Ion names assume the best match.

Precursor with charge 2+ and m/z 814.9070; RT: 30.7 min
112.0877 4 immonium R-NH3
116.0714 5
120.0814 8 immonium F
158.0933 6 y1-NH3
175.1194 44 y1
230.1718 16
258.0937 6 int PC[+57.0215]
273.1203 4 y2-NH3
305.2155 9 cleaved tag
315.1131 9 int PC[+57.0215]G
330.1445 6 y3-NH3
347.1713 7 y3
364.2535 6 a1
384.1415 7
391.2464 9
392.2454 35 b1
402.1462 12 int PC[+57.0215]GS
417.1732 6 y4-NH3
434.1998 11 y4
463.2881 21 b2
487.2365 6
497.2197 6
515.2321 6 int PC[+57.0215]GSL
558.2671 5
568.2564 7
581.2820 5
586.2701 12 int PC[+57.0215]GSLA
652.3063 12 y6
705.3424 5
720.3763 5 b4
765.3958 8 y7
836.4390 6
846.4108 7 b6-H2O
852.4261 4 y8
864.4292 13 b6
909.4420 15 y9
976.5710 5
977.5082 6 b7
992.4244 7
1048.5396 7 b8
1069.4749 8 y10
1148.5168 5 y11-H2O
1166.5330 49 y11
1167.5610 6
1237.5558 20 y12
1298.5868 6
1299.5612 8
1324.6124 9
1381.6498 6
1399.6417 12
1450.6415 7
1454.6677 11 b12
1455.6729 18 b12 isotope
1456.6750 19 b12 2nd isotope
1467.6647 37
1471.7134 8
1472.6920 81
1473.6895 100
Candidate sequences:
1. [+304.2071]-SAPC[+57.0215]GSLAFSGDR [secure]
Modified residues: a TMTpro tag on the N-terminus and carbamidomethylation on C4; Elemental formula: C62[13C]7H110N18[15N]2O23S; Cleavages seen: 11 of 12; Protein match: Microtubule-associated protein 1A (Map1a, Q9QYR6); Organism: Mus musculus; Neutral mass: 1627.799 Da; Order taken from the database: G11-D12

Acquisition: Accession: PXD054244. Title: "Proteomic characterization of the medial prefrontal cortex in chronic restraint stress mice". This one is from Mus musculus. Sample conditions: material: medial prefrontal cortex. The proteins had been digested by trypsin. Instrument of acquisition: Orbitrap Fusion Lumos.